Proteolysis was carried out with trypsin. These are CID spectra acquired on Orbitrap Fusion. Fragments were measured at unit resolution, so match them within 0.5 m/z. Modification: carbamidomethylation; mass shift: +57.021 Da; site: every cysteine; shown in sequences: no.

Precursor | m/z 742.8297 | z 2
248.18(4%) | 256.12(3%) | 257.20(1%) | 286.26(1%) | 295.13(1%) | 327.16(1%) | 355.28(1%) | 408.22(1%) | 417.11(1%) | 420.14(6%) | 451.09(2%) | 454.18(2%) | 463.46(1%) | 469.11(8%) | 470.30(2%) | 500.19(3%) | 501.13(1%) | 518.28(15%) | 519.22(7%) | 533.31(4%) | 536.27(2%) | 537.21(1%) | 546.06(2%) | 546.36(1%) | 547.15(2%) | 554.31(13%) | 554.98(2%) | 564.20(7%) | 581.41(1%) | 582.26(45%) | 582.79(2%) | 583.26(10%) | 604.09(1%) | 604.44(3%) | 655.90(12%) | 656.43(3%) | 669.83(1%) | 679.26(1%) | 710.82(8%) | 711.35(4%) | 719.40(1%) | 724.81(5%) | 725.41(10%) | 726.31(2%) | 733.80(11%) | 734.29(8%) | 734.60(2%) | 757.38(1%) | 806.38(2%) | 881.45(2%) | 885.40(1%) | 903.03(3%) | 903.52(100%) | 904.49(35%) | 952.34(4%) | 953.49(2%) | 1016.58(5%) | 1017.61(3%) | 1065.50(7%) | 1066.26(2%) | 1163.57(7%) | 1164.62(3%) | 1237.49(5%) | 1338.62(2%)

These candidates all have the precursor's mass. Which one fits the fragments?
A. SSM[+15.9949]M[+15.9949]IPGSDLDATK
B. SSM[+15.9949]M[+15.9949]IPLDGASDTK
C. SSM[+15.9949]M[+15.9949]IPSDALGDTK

C - SSM[+15.9949]M[+15.9949]IPSDALGDTK. Matched b and y fragment ions: 12 for A, 11 for B and 18 for C.

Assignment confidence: secure, 99%
Assigned peaks: 248.18 (y2); 420.14 (y4); 469.11 (b4); 470.30 (b4 M+1); 533.31 (y5); 554.31 (a5); 564.20 (b5-H2O); 582.26 (b5); 604.44 (y6); 655.90 (y12²⁺); 733.80 (p-H2O²⁺); 806.38 (y8); 903.52 (y9); 904.49 (y9 M+1); 952.34 (b9); 953.49 (b9 M+1); 1016.58 (y10); 1017.61 (y10 M+1); 1065.50 (b10); 1163.57 (y11); 1164.62 (y11 M+1); 1237.49 (b12)